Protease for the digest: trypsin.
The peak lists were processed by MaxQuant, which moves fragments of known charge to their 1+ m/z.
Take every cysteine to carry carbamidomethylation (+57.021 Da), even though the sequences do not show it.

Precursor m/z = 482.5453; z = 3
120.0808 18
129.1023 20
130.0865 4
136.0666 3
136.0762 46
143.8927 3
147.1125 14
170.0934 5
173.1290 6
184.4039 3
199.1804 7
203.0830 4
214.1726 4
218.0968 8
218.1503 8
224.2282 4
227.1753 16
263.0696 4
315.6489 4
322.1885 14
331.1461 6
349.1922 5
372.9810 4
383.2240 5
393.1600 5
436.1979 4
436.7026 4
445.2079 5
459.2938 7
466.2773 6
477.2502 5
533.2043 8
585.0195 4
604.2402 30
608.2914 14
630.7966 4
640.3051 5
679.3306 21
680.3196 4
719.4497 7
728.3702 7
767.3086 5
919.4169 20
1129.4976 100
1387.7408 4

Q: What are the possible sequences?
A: KDCEAYAMQMAK
Certainty: 99%
Other possibilities: none

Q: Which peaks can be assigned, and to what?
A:
129.1023  y1-H2O
130.0865  y1-NH3
136.0762  immonium Y
147.1125  y1
218.1503  y2
331.1461  AMQ internal
349.1922  y3
477.2502  y4
533.2043  b4
604.2402  b5
608.2914  y5
679.3306  y6
767.3086  b6

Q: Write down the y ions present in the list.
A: y1, y2, y3, y4, y5 and y6.